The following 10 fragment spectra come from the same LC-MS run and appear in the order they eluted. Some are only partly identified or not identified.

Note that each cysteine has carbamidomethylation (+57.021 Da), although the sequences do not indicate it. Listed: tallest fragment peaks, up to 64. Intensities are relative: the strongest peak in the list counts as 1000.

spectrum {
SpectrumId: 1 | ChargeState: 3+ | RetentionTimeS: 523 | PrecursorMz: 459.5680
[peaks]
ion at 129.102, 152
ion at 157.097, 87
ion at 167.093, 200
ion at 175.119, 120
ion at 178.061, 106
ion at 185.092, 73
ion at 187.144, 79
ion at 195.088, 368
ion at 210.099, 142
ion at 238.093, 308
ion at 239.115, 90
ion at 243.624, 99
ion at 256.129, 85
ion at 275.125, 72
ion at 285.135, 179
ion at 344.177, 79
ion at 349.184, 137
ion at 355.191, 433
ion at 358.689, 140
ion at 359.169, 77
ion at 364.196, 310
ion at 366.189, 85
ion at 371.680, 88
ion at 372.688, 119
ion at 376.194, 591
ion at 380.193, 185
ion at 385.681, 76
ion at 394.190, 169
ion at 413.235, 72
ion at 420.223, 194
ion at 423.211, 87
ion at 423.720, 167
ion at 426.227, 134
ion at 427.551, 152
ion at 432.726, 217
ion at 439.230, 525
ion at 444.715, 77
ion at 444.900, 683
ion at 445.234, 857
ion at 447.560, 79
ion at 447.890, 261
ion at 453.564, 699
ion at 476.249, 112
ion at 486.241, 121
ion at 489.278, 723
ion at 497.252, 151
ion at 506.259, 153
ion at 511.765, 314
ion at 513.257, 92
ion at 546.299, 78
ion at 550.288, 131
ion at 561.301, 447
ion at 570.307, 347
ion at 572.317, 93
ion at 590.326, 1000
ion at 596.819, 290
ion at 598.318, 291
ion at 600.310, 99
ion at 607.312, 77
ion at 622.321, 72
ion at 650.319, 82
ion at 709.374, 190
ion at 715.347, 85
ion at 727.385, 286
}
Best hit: [Carbamyl]-GHKFHHTIGGSR
Posterior probability: 60%
Other candidates: GHK[Carbamyl]FHHTIGGSR, 15%; other, 25%
What each peak is for the leading candidate: 175.119 -> y1, 210.099 -> a2, 238.093 -> b2, 239.115 -> HT internal, 275.125 -> HH internal, 285.135 -> FH internal, 355.191 -> y7-H2O 2+, 359.169 -> y4-NH3, 364.196 -> y7 2+, 366.189 -> b3, 376.194 -> y4, 385.681 -> b6-NH3 2+, 394.190 -> b6 2+, 423.720 -> y8-H2O 2+, 426.227 -> y11 3+, 432.726 -> y8 2+, 444.715 -> b7 2+, 453.564 -> precursor-H2O 3+, 489.278 -> y5, 497.252 -> y9-H2O 2+, 506.259 -> y9 2+, 513.257 -> b4, 550.288 -> HKFH internal, 561.301 -> y10-H2O 2+, 570.307 -> y10 2+, 572.317 -> y6-H2O, 590.326 -> y6, 622.321 -> a5, 650.319 -> b5, 709.374 -> y7-H2O, 727.385 -> y7

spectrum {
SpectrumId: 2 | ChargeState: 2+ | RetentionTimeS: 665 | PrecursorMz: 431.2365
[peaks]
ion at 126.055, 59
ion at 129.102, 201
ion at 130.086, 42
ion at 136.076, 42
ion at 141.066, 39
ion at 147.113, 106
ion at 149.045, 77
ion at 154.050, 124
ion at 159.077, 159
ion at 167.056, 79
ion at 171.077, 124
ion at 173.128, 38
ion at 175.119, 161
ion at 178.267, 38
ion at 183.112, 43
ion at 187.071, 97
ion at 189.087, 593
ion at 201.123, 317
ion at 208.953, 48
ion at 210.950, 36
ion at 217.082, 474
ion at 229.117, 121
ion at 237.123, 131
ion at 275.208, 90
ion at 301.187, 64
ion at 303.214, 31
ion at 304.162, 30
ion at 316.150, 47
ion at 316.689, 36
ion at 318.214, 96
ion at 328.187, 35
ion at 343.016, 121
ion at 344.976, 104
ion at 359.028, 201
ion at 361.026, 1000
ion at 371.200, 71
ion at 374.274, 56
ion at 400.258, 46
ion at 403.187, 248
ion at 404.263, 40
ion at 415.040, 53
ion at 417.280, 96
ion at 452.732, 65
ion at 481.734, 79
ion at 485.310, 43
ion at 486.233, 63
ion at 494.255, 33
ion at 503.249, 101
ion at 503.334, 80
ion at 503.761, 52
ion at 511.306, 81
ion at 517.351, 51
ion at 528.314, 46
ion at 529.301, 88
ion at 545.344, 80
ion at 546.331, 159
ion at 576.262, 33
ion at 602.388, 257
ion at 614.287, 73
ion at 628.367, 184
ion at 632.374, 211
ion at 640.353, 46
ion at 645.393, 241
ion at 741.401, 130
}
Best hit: SEVEVK[Carbamyl]K
Posterior probability: 90%
Other candidates: -
Formula: C36H64N10O14
What each peak is: 129.102 -> y1-H2O, 130.086 -> y1-NH3, 147.113 -> y1, 189.087 -> a2, 217.082 -> b2, 301.187 -> y2-NH3, 316.150 -> b3, 318.214 -> y2, 328.187 -> VEV internal, 400.258 -> y3-NH3, 417.280 -> y3, 528.314 -> y4-H2O, 529.301 -> y4-NH3, 628.367 -> y5-NH3, 645.393 -> y5

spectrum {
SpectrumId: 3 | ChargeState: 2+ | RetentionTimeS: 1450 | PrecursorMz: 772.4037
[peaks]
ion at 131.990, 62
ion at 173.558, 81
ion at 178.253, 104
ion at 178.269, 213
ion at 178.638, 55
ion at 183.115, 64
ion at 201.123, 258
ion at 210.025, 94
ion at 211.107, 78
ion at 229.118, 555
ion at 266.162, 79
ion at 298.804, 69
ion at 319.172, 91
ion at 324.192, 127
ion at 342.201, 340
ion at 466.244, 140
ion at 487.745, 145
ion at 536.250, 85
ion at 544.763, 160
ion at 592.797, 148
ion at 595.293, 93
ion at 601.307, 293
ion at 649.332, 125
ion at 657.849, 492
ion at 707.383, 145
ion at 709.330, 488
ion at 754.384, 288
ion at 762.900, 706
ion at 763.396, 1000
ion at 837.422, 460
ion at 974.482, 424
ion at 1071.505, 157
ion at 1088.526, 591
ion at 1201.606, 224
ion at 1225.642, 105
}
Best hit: EVLLNHKNEFSGR picked at isotope +1
Posterior probability: 99%
Other candidates: -
Formula: C67H107N21O21
What each peak is: 201.123 -> a2, 211.107 -> b2-H2O, 229.118 -> b2, 266.162 -> HK internal, 319.172 -> y3, 324.192 -> b3-H2O, 342.201 -> b3, 466.244 -> y4, 487.745 -> y8 2+, 536.250 -> y9-NH3 2+, 544.763 -> y9 2+, 592.797 -> y10-NH3 2+, 601.307 -> y10 2+, 649.332 -> y11-NH3 2+, 657.849 -> y11 2+, 707.383 -> y12 2+, 709.330 -> y6, 762.900 -> precursor-H2O 2+, 763.396 -> precursor-NH3 2+, 837.422 -> y7, 974.482 -> y8, 1071.505 -> y9-NH3, 1088.526 -> y9, 1201.606 -> y10

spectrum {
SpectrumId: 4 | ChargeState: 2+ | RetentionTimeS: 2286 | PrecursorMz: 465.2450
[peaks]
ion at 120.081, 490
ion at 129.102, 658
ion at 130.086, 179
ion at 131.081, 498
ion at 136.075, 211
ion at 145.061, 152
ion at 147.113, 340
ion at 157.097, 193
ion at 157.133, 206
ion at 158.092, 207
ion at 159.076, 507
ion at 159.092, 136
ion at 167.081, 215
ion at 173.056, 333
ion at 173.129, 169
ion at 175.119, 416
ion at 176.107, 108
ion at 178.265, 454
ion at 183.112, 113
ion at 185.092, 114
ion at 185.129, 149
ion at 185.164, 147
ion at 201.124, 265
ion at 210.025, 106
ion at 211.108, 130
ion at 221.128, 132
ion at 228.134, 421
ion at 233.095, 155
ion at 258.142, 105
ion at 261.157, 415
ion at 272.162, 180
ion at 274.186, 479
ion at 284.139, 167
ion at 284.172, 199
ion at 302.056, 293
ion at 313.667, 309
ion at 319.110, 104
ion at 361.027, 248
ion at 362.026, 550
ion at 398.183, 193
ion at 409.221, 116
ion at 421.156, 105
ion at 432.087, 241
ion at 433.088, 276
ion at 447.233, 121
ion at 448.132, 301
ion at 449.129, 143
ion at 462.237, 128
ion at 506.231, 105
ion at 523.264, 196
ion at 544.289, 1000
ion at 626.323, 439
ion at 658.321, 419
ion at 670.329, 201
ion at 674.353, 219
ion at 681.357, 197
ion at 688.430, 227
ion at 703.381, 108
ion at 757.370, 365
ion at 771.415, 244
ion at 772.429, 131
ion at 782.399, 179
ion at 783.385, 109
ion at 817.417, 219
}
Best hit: SALNPWNK
Posterior probability: 99%
Other candidates: -
Formula: C42H64N12O12 | Cleavage: one end was not made by the enzyme
What each peak is: 129.102 -> y1-H2O, 130.086 -> y1-NH3, 131.081 -> a2, 147.113 -> y1, 159.076 -> b2, 159.092 -> Imm-W, 261.157 -> y2, 272.162 -> b3, 398.183 -> NPW internal, 447.233 -> y3, 544.289 -> y4, 658.321 -> y5, 771.415 -> y6, 783.385 -> b7

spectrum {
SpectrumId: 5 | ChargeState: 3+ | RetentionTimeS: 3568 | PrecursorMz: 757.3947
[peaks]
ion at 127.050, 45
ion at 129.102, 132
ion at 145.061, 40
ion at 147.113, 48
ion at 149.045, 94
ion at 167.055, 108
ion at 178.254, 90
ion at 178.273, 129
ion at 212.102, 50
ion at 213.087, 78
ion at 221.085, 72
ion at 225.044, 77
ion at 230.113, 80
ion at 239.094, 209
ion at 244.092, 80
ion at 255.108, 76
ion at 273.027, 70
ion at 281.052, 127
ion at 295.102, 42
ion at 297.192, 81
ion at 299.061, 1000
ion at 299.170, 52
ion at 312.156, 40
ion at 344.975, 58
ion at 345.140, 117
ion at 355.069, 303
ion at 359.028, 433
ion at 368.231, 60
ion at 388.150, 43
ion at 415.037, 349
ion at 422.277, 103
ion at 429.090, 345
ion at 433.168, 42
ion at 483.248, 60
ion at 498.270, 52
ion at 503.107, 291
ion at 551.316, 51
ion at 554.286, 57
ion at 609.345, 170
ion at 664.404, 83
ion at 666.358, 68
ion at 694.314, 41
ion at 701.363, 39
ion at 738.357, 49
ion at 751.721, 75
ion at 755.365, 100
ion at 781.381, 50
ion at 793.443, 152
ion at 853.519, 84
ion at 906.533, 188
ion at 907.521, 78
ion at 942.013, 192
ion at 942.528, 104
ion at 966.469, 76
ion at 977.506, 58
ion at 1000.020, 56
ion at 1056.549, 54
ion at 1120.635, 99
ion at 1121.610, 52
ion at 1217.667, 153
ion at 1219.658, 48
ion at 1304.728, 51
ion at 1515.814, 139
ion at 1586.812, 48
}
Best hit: [Carbamyl]-TQDPAKAPNSPDVLEIEFKK
Posterior probability: 70%
Other candidates: TQDPAK[Carbamyl]APNSPDVLEIEFKK, 5%; other, 25%
What each peak is for the leading candidate: 129.102 -> y1-H2O, 145.061 -> b1, 147.113 -> y1, 255.108 -> b2-H2O, 297.192 -> PAK internal, 312.156 -> PDV internal, 368.231 -> PAKA internal, 388.150 -> b3, 422.277 -> y3, 551.316 -> y4, 554.286 -> PDVLE internal, 609.345 -> y10 2+, 664.404 -> y5, 701.363 -> y12-NH3 2+, 751.721 -> precursor-NH3 3+, 755.365 -> b7, 793.443 -> y6, 906.533 -> y7, 942.013 -> y17 2+, 966.469 -> b9, 1120.635 -> y9, 1217.667 -> y10, 1304.728 -> y11, 1515.814 -> y13, 1586.812 -> y14

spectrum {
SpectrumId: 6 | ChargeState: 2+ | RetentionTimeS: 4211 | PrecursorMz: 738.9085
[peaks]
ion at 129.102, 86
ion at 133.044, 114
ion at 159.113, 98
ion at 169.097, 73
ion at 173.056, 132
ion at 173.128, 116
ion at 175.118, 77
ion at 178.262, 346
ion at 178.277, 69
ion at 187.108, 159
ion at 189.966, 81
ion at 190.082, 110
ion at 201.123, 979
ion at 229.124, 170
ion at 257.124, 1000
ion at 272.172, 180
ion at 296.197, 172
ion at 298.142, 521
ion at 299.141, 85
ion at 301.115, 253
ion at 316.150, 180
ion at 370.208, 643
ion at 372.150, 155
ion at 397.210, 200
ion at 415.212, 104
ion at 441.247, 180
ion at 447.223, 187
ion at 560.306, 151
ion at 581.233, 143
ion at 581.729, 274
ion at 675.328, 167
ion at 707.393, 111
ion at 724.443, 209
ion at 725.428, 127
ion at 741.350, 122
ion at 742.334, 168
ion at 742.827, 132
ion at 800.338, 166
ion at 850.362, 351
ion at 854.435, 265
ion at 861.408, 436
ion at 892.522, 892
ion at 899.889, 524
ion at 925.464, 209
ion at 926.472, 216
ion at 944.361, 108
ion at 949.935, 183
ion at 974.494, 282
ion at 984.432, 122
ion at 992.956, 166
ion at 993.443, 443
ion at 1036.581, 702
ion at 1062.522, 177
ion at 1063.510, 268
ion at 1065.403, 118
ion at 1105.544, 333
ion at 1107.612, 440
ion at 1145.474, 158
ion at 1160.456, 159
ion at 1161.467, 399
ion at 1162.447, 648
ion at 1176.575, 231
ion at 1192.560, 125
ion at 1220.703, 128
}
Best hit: [Carbamyl]-GGVIAGSPAPPELIR
Posterior probability: 35%
Other candidates: other, 65%
What each peak is: 175.118 -> y1, 257.124 -> b3, 370.208 -> b4, 441.247 -> b5, 724.443 -> y6, 892.522 -> y8, 1036.581 -> y10, 1107.612 -> y11, 1220.703 -> y12

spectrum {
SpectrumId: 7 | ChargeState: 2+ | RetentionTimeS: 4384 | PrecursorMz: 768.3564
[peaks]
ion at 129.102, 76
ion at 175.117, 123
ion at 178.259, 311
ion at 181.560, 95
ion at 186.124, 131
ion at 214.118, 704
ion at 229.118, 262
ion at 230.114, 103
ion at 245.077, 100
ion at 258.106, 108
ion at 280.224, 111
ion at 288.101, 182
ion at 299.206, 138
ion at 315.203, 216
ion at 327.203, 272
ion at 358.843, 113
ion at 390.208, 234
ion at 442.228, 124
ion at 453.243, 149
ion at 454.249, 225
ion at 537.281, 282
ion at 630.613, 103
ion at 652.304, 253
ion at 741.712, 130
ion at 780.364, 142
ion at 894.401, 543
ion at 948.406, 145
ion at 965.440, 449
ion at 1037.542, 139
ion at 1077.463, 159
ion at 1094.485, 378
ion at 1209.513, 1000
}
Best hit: [Carbamyl]-GLIDEANQDFTNR
Posterior probability: 85%
Other candidates: other, 15%
Formula: C63H98N20O25
What each peak is: 175.117 -> y1, 186.124 -> a2, 214.118 -> b2, 229.118 -> ID internal, 245.077 -> DE internal, 299.206 -> a3, 327.203 -> b3, 390.208 -> y3, 442.228 -> b4, 537.281 -> y4, 652.304 -> y5, 780.364 -> y6, 894.401 -> y7, 948.406 -> y8-NH3, 965.440 -> y8, 1077.463 -> y9-NH3, 1094.485 -> y9, 1209.513 -> y10

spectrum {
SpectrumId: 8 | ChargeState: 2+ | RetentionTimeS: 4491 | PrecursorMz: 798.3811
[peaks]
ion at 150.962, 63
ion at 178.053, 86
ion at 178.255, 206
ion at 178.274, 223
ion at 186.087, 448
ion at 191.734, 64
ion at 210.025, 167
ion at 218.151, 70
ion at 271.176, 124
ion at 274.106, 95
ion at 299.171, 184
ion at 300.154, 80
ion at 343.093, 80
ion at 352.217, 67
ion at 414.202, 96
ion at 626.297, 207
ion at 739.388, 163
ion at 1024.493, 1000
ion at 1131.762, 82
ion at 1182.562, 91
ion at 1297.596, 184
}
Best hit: [Carbamyl]-AALDGTPGMIGYGMAK
Posterior probability: 40%
Other candidates: other, 60%
What each peak is: 186.087 -> b2, 218.151 -> y2, 271.176 -> a3, 274.106 -> DGT internal, 299.171 -> b3, 300.154 -> ALD internal, 414.202 -> b4, 626.297 -> y6, 739.388 -> y7, 1024.493 -> y10, 1182.562 -> y12, 1297.596 -> y13

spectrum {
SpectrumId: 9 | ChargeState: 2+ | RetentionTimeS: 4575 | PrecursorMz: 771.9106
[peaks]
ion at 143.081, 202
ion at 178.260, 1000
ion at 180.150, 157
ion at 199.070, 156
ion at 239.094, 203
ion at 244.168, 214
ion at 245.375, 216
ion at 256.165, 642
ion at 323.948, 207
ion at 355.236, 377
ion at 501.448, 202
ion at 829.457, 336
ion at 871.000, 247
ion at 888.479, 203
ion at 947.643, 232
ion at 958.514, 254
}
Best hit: [Carbamyl]-VLVETEGPAGVAVMK
Posterior probability: 40%
Other candidates: other, 60%
What each peak is: 143.081 -> b1, 256.165 -> b2, 355.236 -> b3, 829.457 -> y9

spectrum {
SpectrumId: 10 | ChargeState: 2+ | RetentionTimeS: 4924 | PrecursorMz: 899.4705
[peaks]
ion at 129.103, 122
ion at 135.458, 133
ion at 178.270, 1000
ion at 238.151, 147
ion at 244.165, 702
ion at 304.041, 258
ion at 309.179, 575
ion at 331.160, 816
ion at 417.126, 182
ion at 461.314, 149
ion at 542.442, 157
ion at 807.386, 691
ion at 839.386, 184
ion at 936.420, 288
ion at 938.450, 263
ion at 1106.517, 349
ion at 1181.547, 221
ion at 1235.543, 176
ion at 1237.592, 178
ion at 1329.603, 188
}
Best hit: unidentified

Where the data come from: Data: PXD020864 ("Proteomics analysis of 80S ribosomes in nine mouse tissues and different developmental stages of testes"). The sample was taken from Mus musculus. The study profiles the protein composition of 80S monosomes purified from nine adult mouse tissues to look for tissue-specific ribosome heterogeneity. It also profiles testes at 1, 2, 3 and 4 weeks after birth to follow ribosome composition during testis development. Experimental condition: material: liver; time: adult; extract: 80S ribosome (monosome) proteins. The proteins had been digested by trypsin. Which instrument and fragmentation? Orbitrap Fusion Lumos and HCD.